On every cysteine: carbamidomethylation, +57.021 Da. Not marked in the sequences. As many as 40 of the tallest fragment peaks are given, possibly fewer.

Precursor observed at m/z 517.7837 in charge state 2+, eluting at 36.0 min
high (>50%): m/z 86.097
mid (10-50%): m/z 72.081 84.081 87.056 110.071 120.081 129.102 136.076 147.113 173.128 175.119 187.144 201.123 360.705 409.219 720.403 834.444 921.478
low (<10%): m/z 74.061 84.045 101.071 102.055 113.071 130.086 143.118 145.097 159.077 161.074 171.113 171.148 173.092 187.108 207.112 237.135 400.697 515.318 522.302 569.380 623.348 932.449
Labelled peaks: 74.061 imm(T), 86.097 imm(L/I), 87.056 imm(N), 120.081 imm(F), 173.128 a2, 175.119 y1, 201.123 b2, 360.705 y6++, 409.219 y3, 522.302 y4, 623.348 y5, 720.403 y6, 834.444 y7, 921.478 y8
Possible identities:
- ISNPTIFSR - 99%
Theoretical neutral mass: 1033.5556 Da | Precursor error: -2.7 ppm | Bond coverage: 7 of 8 | Stretches of unproven order: F7-S8

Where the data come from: Protease: trypsin.